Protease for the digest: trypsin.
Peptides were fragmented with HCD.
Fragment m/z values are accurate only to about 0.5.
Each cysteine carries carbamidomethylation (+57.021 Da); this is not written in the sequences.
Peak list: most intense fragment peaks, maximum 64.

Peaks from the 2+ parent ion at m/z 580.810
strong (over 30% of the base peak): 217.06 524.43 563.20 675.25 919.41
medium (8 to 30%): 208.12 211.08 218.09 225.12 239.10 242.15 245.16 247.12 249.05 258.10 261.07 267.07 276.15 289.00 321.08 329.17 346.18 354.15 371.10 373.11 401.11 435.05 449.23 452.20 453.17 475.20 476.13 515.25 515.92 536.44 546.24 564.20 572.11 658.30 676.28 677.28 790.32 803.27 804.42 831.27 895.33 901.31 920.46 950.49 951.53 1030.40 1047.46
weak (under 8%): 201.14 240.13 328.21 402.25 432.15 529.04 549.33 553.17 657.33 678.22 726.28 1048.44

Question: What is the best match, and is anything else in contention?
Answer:
1. LPFKPENGMK | almost certain

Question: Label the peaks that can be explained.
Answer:
211.08 b2
261.07 y2-NH3
432.15 y4-NH3
449.23 y4
524.43 y9++
657.33 y6-H2O
675.25 y6
676.28 y6 M+1
803.27 y7
804.42 y7 M+1
950.49 y8
951.53 y8 M+1
1030.40 y9-NH3
1047.46 y9
1048.44 y9 M+1

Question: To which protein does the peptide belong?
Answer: Exodeoxyribonuclease 7 large subunit (xseA, P54521), residues 69 to 78.